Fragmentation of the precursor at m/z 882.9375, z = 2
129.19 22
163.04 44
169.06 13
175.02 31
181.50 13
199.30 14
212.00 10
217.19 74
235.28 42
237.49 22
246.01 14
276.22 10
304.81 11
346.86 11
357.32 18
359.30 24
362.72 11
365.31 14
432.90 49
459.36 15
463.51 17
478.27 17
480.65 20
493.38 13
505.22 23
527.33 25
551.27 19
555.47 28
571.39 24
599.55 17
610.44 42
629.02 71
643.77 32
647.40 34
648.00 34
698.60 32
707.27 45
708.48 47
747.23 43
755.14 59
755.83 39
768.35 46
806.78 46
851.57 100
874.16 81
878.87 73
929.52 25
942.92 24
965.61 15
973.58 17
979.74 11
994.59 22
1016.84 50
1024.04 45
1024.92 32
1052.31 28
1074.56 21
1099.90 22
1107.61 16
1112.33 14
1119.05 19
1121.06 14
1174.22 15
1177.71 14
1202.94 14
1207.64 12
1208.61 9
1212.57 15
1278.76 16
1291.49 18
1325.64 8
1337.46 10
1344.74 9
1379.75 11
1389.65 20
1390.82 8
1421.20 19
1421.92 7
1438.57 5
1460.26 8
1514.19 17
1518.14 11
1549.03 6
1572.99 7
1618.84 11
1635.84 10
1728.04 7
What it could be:
* SSAIQM(+15.99)GTPELEKETK (fairly confident)
Molecular formula: C73H125N19O29S
Precursor error: -0.4 ppm
Fragment matches: 505.22 [y4]; 747.23 [y6]; 973.58 [y8]; 1074.56 [y9]; 1278.76 [y11]; 175.02 [b2]; 246.01 [b3]; 359.30 [b4]; 1618.84 [b15]; 129.19 [y1-H2O]; 1389.65 [y12-NH3]; 1572.99 [y14-H2O]; 459.36 [a5]; 874.16 [prec-H2O²⁺]; 1390.82 [y12-NH3 iso1]

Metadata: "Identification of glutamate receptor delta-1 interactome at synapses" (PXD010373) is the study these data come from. The analysed material came from Mus musculus. Sample conditions: strain: Swiss; material: brain synaptic membrane fraction; time: postnatal day 15; extract: immunoprecipitation, on-bead tryptic digest. Protein cleavage by trypsin. Recorded with HCD fragmentation (instrument: Orbitrap Fusion Lumos). Fragment tolerance: 0.5 m/z.